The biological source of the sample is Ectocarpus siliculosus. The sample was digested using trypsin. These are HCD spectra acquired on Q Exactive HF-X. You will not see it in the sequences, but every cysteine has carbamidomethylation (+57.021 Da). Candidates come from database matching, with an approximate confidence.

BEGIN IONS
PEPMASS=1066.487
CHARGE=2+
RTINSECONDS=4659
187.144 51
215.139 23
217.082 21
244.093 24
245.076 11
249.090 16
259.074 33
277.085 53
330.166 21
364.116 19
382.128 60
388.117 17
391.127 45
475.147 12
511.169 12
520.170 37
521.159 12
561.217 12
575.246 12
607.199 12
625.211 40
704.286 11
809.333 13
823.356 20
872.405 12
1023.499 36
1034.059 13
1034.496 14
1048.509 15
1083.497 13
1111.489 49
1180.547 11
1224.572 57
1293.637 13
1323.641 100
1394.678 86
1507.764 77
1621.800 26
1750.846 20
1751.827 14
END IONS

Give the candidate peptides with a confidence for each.
TLDEDSIEAHLVAINEM(ox)ES
Match confidence: 0.99

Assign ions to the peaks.
1323.64: b12, 1394.68: b13, 1507.76: b14, 382.13: y3, 1224.57: b11, 277.09: int EM(ox), 187.14: a2, 1111.49: b10, 391.13: int NEM(ox), 625.21: y5, 520.17: int NEM(ox)E, 259.07: int EM(ox)-H2O, 1621.80: b15, 244.09: int NE, 215.14: b2, 330.17: b3, 217.08: y2-H2O, 1750.85: b16, 364.12: y3-H2O, 249.09: int EM(ox)-CO, 809.33: y7, 1083.50: a10, 607.20: y5-H2O, 511.17: y4, 561.22: y5-CH4SO, 245.08: int DE

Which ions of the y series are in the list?
y3, y4, y5 and y7.

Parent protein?
Proteasome subunit alpha type (Esi_0188_0013, D7FPB2), residues 226 to 244.

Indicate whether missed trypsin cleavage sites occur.
No.

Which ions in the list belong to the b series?
b2, b3, b10, b11, b12, b13, b14, b15 and b16.